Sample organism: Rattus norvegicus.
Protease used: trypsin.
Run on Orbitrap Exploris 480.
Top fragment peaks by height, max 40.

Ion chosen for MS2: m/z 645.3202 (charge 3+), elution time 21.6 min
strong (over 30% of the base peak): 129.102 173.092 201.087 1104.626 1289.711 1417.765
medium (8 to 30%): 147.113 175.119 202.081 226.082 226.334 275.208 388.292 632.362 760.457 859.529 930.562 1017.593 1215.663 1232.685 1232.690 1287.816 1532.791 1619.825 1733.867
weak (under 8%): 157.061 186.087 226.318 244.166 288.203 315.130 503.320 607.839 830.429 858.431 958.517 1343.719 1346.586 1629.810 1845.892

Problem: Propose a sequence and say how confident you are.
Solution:
  AENSDGQQSSAVKEDLKK: 0.99

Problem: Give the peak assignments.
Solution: {"y1-H2O": 129.102, "y1": 147.113, "a2": 173.092, "int GQ": 186.087, "b2": 201.087, "int NS": 202.081, "y2": 275.208, "b3": 315.130, "y3": 388.292, "y4": 503.320, "y11-H2O^2+": 607.839, "y5": 632.362, "y6": 760.457, "y16-H2O^2+": 858.431, "y7": 859.529, "y8": 930.562, "y9": 1017.593, "y10": 1104.626, "y11-NH3": 1215.663, "y11": 1232.685, "y12-NH3": 1343.719, "y13": 1417.765, "y14": 1532.791, "y15": 1619.825, "y16": 1733.867, "y17-NH3": 1845.892}

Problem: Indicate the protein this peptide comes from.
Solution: MICOS complex subunit Mic25 (Chchd6, D4A7N1), residues 100 to 117.

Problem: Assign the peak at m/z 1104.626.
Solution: The annotation at m/z 1104.626 is y10, which stands for the last 10 residues (SSAVKEDLKK), charge 1+.

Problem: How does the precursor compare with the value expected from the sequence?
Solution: With a calculated m/z of 645.3202, the error comes to 0.0 ppm.

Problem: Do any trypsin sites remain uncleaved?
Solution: It contains 2, located after K13 and K17.